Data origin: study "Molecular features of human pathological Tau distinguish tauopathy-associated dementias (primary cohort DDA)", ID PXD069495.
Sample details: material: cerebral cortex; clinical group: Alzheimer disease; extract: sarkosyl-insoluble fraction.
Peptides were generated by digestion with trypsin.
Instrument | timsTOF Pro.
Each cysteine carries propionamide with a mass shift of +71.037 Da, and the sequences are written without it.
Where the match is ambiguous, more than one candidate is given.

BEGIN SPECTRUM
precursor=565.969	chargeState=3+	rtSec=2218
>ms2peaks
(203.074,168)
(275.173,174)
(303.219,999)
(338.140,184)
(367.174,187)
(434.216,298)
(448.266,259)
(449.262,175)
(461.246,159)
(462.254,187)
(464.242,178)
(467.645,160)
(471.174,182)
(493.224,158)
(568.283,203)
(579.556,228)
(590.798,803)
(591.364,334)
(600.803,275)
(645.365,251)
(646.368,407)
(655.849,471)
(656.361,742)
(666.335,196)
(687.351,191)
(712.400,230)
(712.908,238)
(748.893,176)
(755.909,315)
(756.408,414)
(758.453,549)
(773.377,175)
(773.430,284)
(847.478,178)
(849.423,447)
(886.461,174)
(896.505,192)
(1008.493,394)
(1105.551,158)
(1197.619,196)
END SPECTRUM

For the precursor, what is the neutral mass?
Neutral mass: 1694.885 Da; formula: (m/z − 1.00728) × 3.

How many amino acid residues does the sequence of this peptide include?
The peptide has 15 residues.

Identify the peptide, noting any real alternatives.
GGASIIQCHILNDKR
Confidence in the match: 0.99

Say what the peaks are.
303.219  y_2
590.798  y_9-NH3 2+
758.453  y_6
655.849  y_10 2+
756.408  y_12 2+ M+1
755.909  y_12 2+
448.266  y_7 2+
645.365  y_5
712.908  y_11 2+ M+1
712.400  y_11 2+
1197.619  y_9

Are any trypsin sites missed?
Yes, 1; the enzyme did not cut after K14.

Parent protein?
WD repeat-containing protein 48 (WDR48, Q8TAF3), residues 359 to 373.

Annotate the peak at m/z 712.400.
The peak at m/z 712.400 comes from y_11 2+, that is, the last 11 residues (IIQCHILNDKR), charge 2+.